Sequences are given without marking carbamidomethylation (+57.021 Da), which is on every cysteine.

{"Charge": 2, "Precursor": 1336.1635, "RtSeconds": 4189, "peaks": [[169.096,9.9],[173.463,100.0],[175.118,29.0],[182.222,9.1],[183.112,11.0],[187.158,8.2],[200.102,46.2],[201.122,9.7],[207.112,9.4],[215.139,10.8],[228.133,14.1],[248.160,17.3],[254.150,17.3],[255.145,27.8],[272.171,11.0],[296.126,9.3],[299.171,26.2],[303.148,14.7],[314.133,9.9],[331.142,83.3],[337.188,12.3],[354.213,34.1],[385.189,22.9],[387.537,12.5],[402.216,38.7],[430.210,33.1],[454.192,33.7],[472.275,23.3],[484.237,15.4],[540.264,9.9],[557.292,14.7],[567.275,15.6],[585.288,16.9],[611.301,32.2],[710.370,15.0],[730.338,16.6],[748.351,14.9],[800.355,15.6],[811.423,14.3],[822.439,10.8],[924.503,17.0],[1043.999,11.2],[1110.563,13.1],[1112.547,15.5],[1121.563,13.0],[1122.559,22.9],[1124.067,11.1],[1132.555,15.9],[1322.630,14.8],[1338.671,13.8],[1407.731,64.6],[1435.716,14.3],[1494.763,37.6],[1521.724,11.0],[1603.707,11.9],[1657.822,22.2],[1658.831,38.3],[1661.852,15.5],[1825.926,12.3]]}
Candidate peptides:
1) GAAMVPSEGTIYSPVTGEITVAYETK (near certain)
Molecular formula: C118H187N27O41S; Error: +1.0 ppm; Cleavages seen: 14 of 25; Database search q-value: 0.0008
Peak annotations: b3 = 200.102, y2 = 248.160, int PSE-H2O = 296.126, a4 = 303.148, int PSE = 314.133, b4 = 331.142, a5 = 402.216, b5 = 430.210, int PVTGE = 484.237, y4 = 540.264, int PSEGTI = 585.288, y5 = 611.301, y6 = 710.370, b9 = 800.355, y7 = 811.423, y8 = 924.503, y10 = 1110.563, y21-H2O²⁺ = 1112.547, y21²⁺ = 1121.563, y13 = 1407.731, y14 = 1494.763, y15 = 1657.822, y15 isotope = 1658.831

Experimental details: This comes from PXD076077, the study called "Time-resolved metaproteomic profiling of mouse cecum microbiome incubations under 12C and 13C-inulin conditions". enzyme=trypsin. The fragmentation method was HCD, and the measurements were made on Orbitrap Fusion.